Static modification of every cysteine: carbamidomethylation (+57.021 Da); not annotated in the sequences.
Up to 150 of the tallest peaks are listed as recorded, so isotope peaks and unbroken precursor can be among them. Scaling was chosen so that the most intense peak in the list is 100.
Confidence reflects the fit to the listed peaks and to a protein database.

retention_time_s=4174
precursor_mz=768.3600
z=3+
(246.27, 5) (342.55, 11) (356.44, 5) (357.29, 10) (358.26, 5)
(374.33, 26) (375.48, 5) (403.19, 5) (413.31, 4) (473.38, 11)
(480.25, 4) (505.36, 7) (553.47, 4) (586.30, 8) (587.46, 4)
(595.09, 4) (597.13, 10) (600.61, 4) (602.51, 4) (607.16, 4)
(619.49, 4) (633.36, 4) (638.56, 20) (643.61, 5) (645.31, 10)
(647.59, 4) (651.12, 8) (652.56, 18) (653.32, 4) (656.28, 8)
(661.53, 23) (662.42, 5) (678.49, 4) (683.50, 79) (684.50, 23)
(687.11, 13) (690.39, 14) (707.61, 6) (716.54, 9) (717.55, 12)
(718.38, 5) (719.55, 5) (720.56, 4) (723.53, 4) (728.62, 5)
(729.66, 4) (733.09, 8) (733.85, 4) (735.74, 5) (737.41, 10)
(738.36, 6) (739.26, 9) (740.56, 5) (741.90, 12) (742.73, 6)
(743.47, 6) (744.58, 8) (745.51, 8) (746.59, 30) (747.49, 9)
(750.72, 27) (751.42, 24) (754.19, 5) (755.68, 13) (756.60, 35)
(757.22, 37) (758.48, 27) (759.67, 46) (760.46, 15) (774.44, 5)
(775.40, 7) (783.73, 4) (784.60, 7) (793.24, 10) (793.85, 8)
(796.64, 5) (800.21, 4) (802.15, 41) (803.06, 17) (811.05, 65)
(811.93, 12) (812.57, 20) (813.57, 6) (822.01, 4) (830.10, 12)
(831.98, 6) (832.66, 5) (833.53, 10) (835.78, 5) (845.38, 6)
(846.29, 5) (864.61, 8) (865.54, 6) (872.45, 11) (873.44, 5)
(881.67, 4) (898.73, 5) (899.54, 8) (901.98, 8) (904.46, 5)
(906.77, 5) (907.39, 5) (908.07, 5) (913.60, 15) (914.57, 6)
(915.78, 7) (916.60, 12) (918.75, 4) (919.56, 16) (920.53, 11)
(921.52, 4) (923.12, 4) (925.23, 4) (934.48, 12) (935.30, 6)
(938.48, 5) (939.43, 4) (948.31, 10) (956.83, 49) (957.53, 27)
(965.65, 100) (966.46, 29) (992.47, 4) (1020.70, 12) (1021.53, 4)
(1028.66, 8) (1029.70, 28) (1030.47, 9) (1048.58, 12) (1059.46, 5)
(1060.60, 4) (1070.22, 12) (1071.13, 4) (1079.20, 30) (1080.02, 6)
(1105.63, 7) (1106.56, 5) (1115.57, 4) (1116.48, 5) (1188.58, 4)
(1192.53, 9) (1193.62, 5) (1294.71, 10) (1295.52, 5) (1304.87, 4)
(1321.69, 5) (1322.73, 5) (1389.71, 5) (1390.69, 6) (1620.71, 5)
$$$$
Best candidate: HESYGAINSNDSDTEPLVQVK [0.90]
Mods: none | Chemical formula: C97H151N27O38 | Cleavages seen: 12 of 20 | Order not fixed by the main ion series: H1-A6, S9-D11, P16-L17
Ion assignments: 246.27 y2, 342.55 y6(2+), 357.29 y3-NH3, 374.33 y3, 375.48 y3 13C, 473.38 y4, 638.56 b12(2+), 645.31 b6, 683.50 y6, 684.50 y6 13C, 716.54 y13(2+), 737.41 b14-H2O(2+), 746.59 b14(2+), 758.48 b7, 802.15 b15-H2O(2+), 811.05 b15(2+), 812.57 y7, 813.57 y7 13C, 830.10 y15(2+), 872.45 b8, 873.44 b8 13C, 913.60 y8, 914.57 y8 13C, 956.83 b18-H2O(2+), 965.65 b18(2+), 1020.70 b19-H2O(2+), 1028.66 y9, 1029.70 b19(2+), 1070.22 b20-H2O(2+), 1079.20 b20(2+), 1115.57 y10, 1188.58 b11, 1390.69 b13, 1620.71 b15

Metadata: The sample comes from Magallana gigas. Experimental condition: material: gill mitochondria; extract: phosphoprotein-enriched mitochondrial proteins. Peptides were produced with trypsin as the protease. The fragments were produced by CID. Fragment tolerance: 0.5 m/z.